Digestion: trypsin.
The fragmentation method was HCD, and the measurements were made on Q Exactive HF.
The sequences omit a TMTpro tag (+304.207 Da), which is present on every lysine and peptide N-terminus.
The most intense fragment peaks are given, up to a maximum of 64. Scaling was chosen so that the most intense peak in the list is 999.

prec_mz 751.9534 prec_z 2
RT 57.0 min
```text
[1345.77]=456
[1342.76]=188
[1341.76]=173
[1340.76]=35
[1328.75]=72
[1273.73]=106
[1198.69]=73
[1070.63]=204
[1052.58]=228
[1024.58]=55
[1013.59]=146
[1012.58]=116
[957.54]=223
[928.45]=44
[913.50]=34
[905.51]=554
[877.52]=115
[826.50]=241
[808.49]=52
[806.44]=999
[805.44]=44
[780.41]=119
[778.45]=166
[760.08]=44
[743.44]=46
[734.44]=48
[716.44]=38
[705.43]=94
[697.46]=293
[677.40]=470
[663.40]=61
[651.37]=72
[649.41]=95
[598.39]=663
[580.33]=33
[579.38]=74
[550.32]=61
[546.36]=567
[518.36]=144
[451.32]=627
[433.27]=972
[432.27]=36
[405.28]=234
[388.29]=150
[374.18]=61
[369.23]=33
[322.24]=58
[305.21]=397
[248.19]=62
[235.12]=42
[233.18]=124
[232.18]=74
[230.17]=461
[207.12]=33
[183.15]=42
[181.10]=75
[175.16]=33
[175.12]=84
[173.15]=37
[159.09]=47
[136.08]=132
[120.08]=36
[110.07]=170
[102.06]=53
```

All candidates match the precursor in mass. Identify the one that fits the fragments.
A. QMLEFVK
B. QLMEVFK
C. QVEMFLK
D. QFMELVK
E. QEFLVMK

Choice B (QLMEVFK). Matched fragment ions of the b and y series: 8 for A, 12 for B, 4 for C, 4 for D and 4 for E.

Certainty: 0.99
Fragment assignments:
102.06 imm E
120.08 imm F
305.21 tag ion
374.18 int. LME
405.28 a1
433.27 b1
451.32 y1
518.36 a2
546.36 b2
598.39 y2
649.41 a3
677.40 b3
697.46 y3
743.44 precursor-17(2+)
778.45 a4
806.44 b4
808.49 y4-18
826.50 y4
877.52 a5
905.51 b5
957.54 y5
1024.58 a6
1052.58 b6
1070.63 y6